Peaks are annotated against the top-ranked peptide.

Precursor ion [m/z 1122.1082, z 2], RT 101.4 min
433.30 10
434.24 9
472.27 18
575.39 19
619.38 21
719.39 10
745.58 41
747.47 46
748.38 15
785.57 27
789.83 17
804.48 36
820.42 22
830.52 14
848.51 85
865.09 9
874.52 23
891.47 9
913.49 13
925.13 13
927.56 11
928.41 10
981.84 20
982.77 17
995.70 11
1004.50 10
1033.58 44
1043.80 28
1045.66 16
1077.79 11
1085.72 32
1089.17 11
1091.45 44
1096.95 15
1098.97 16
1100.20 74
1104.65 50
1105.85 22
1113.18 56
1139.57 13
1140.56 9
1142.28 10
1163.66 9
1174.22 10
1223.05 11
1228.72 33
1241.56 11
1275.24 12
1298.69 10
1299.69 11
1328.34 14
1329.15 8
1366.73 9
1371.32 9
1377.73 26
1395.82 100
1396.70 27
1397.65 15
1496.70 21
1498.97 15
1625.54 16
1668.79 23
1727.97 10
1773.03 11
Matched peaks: y2 +GK[TMT6plex] = 433.30, y4 +AA = 575.39, y6 +AV = 745.58, y7 +E = 874.52, y9 +TE = 1104.65, y10 +H = 1241.56, y11 +G = 1298.69, y12 +P = 1395.82, y13 +T = 1496.70, b2 +[TMT6plex]-EL = 472.27, b3 +F = 619.38, b4 +Q = 747.47, b5 +T = 848.51, b8 +PGH = 1139.57, b12++ = 785.57, b13 +V = 1668.79, y12-H2O = 1377.73, b5-H2O = 830.52, b6-H2O = 927.56, a4 = 719.39, a5 = 820.42, prec-H2O++ = 1113.18, b4 M+1 = 748.38, y9 M+1 = 1105.85, b8 M+1 = 1140.56, y12 M+1 = 1396.70
Rank 1: [TMT6plex]-ELFQTPGHTEEAVAAGK[TMT6plex] (prob. 99%)
PTMs: a TMT 6/10/11-plex tag on the N-terminus and a TMT 6/10/11-plex tag on K17 | Molecular formula: C94[13C]8H161N23[15N]2O31 | Theoretical neutral mass: 2242.1999 Da | Intensity explained: 52% | Cleavages seen: 12 of 16 | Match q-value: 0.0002 | From protein: Proliferation marker protein Ki-67 (MKI67, P46013) | Position in protein: 1351-1367 | Neutral mass: 2242.202 Da

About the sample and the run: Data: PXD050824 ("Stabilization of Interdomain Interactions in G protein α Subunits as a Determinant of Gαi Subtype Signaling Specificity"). This one is from Homo sapiens. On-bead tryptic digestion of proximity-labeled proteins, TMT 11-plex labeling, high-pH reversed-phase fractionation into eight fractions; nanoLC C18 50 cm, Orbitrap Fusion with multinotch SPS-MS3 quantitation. Peptides were generated by digestion with trypsin. Recorded with CID fragmentation (instrument: Orbitrap Fusion). Fragments were measured at unit resolution, so match them within 0.5 m/z.